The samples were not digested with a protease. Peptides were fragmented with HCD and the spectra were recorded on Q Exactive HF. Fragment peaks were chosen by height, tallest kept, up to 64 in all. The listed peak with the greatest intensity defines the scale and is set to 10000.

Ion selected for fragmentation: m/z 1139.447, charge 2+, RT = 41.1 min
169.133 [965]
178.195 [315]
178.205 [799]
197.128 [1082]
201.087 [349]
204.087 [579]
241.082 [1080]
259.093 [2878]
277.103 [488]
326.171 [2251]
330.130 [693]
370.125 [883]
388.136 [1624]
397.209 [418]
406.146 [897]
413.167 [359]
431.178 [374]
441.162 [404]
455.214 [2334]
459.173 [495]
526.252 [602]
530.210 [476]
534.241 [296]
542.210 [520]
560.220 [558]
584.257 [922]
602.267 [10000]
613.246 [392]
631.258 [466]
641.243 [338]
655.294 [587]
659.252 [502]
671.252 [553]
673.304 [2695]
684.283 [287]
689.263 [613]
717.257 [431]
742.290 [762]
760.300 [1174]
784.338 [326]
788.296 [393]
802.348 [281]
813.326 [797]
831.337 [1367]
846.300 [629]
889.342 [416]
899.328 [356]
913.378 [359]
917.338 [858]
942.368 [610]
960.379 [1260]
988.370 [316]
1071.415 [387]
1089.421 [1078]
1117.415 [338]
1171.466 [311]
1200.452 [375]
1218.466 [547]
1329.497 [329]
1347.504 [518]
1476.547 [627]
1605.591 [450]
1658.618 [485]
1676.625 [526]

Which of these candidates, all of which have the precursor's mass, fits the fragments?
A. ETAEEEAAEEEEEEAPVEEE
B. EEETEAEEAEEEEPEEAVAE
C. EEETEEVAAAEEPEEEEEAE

Answer: A, ETAEEEAAEEEEEEAPVEEE.

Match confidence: confident, 99%
Explained peaks: y5 = 602.267, y2-H2O = 259.093, y6 = 673.304, internal-PVEE = 455.214, internal-PVE = 326.171, y3-H2O = 388.136, b8 = 831.337, b9 = 960.379, b7 = 760.300, internal-PV = 197.128, b10 = 1089.421, internal-PV-CO = 169.133, y5-H2O = 584.257, y3 = 406.146, b8-H2O = 813.326, b7-H2O = 742.290, internal-AEE = 330.130, b13 = 1476.547, b6 = 689.263, b9-H2O = 942.368, y6-H2O = 655.294, b5 = 560.220, b6-H2O = 671.252, b11 = 1218.466, b15 = 1676.625, b5-H2O = 542.210, b12 = 1347.504, internal-AEEE = 459.173, y2 = 277.103, b15-H2O = 1658.618, b14 = 1605.591, internal-EAPV = 397.209, b10-H2O = 1071.415, b11-H2O = 1200.452, b4 = 431.178, b4-H2O = 413.167, y8-H2O = 913.378, internal-AE = 201.087, b12-H2O = 1329.497, y7-H2O = 784.338, y10-H2O = 1171.466, y7 = 802.348